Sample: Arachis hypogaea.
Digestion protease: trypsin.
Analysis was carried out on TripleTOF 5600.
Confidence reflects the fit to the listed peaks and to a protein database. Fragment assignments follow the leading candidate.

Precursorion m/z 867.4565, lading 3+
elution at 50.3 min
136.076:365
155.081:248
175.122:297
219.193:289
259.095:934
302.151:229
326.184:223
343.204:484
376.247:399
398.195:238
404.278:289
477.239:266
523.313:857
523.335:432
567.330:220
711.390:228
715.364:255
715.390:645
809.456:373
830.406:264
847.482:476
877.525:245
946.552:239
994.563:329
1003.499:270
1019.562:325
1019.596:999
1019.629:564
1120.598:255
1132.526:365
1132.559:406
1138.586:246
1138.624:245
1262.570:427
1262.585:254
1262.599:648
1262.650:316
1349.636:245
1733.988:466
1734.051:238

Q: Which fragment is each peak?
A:
y1 +R	175.122
y3 +PA	343.204
y7	715.390
y8 +N[+0.9840]	830.406
y12	1262.599
y13 +S	1349.636
b1 +[+304.2054]-A	376.247
b2 +F	523.313
b5 +PVQ	847.482
b6 +F	994.563
b8 +GS	1138.624
y3-NH3	326.184
b8-H2O	1120.598
internal PGF	302.151

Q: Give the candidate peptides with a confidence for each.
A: [+304.2054]-AFPVQFGSISPGFMN[+0.9840]GMAIPAR (0.98)